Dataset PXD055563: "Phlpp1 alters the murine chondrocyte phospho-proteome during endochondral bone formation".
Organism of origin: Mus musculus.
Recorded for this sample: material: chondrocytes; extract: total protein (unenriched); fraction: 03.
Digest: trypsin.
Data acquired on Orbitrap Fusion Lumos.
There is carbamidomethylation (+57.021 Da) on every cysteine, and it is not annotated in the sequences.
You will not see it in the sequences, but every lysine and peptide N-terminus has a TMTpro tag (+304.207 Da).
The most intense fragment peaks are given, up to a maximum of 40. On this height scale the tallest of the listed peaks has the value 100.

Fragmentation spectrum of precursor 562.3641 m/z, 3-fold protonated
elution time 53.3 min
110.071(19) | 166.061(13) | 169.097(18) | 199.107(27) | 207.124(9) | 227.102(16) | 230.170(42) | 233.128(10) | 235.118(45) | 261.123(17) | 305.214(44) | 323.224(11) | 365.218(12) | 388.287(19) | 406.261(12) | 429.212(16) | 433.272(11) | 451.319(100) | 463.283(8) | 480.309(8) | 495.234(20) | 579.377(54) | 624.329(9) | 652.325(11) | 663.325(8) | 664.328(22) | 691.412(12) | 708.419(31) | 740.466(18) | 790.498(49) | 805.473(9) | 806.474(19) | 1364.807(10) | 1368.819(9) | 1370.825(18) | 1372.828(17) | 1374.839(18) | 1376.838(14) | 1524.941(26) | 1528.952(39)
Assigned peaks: 451.32: y1 +K, 790.50: y4 +PLE, 406.26: b1 +T, 463.28: b2 +G, 305.21: intact tag
Candidate: TGKPLEK, 95%
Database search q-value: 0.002 | Precursor neutral mass: 1684.070 Da